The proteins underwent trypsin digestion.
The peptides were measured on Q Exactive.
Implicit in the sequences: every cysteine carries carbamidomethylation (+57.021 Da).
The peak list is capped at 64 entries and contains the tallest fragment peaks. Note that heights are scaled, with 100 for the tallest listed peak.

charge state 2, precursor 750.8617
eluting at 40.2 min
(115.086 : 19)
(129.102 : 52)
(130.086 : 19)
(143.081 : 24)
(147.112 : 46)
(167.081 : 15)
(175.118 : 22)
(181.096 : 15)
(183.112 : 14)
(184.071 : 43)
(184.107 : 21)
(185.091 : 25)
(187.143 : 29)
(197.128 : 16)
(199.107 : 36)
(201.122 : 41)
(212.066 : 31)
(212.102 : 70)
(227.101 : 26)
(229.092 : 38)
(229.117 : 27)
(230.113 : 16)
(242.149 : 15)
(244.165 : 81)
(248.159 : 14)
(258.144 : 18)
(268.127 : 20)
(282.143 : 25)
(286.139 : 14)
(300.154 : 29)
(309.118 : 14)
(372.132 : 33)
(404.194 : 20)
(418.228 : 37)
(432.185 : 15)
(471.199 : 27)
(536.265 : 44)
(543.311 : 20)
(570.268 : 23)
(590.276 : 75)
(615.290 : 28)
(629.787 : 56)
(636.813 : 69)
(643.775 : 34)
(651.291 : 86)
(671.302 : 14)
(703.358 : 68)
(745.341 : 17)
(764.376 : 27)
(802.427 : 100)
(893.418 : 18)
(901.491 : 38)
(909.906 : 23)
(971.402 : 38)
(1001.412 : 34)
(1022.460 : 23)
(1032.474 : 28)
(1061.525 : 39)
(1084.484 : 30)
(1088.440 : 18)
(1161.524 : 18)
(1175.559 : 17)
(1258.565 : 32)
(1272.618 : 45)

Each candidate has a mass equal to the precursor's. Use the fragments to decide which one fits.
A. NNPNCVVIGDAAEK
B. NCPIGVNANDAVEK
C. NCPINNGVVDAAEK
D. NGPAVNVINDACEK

A

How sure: 99%
Peak identities:
ion	m/z
y1	147.11
y4	418.23
y6	590.28
y7	703.36
y8	802.43
y9	901.49
y10	1061.53
y11	1175.56
y12	1272.62
y12++	636.81
b2	229.09
y1-H2O	129.10
y1-NH3	130.09
y2-H2O	258.14
b2-NH3	212.07
b3-NH3	309.12
b8-H2O	893.42
internal-IGD	286.14
internal-PNC	372.13
internal-PNCV	471.20
internal-PNCVV	570.27